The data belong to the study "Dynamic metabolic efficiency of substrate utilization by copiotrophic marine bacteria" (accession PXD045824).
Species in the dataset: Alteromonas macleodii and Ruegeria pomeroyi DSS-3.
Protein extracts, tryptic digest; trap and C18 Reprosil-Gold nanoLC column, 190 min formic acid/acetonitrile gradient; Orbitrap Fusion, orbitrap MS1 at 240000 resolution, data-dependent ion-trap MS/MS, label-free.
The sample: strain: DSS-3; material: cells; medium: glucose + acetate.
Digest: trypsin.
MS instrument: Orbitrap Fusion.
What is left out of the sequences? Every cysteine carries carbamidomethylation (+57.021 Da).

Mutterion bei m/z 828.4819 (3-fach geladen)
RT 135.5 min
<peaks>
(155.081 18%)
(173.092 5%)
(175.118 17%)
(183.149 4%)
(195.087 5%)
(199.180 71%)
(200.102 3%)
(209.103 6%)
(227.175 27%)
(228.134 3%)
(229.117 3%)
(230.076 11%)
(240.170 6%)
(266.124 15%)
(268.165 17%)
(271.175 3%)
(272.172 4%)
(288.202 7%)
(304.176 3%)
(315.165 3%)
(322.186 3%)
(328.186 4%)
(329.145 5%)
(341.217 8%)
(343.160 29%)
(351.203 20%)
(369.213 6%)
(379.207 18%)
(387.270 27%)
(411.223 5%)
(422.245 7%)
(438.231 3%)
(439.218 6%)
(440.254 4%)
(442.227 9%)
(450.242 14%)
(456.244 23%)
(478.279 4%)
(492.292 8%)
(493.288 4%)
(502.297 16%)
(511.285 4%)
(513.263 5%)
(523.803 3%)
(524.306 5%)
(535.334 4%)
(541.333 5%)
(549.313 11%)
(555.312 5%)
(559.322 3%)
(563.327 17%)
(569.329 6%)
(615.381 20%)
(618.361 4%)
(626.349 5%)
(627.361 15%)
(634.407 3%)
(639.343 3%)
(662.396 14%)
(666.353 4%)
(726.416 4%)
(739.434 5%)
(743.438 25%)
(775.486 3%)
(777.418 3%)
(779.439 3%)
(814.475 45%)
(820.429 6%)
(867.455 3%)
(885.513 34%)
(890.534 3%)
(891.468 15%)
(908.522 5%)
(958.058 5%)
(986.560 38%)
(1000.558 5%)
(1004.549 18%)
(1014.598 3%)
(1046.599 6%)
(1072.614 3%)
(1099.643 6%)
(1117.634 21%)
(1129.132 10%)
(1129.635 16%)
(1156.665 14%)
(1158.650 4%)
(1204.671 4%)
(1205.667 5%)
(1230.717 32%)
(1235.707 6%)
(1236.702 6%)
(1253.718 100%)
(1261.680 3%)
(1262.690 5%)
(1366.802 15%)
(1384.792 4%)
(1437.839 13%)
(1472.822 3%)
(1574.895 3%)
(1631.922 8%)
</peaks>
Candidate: LINDLVALGHALPGLTAAQLDVIR
Confidence: 99%
Molecular formula: C112H191N31O32; Calculated monoisotopic mass: 2482.4271 Da; Matched intensity: 77%; Bonds covered: 22 of 23; From protein: Glucokinase, putative (SPO0864, Q5LV38); Observed mass: 2482.424 Da
Annotated peaks: {"175.118": "y1", "288.202": "y2", "387.270": "y3", "502.297": "y4", "615.381": "y5", "743.438": "y6", "814.475": "y7", "885.513": "y8", "986.560": "y9", "1099.643": "y10", "1156.665": "y11", "1253.718": "y12", "627.361": "y12++", "1366.802": "y13", "1437.839": "y14", "1574.895": "y15", "1631.922": "y16", "908.522": "y18++", "958.058": "y19++", "1014.598": "y20++", "1129.132": "y22++", "227.175": "b2", "341.217": "b3", "456.244": "b4", "569.329": "b5", "739.434": "b7", "1046.599": "b10", "523.803": "b10++", "1117.634": "b11", "559.322": "b11++", "1230.717": "b12", "1384.792": "b14", "271.175": "y2-NH3", "726.416": "y6-NH3", "1235.707": "y12-H2O", "1236.702": "y12-NH3", "618.361": "y12-H2O++", "779.439": "y15-NH3++", "438.231": "b4-H2O", "439.218": "b4-NH3", "199.180": "a2", "541.333": "a5", "155.081": "internal-PG", "173.092": "internal-TA", "195.087": "internal-GH", "200.102": "internal-AQ", "209.103": "internal-HA", "228.134": "internal-IN", "229.117": "internal-DL", "230.076": "internal-ND", "266.124": "internal-GHA", "268.165": "internal-LPG", "322.186": "internal-HAL", "328.186": "internal-DLV", "343.160": "internal-IND", "369.213": "internal-PGLT", "379.207": "internal-ALGH", "442.227": "internal-NDLV", "511.285": "internal-PGLTAA", "1129.635": "y22++ isotope"}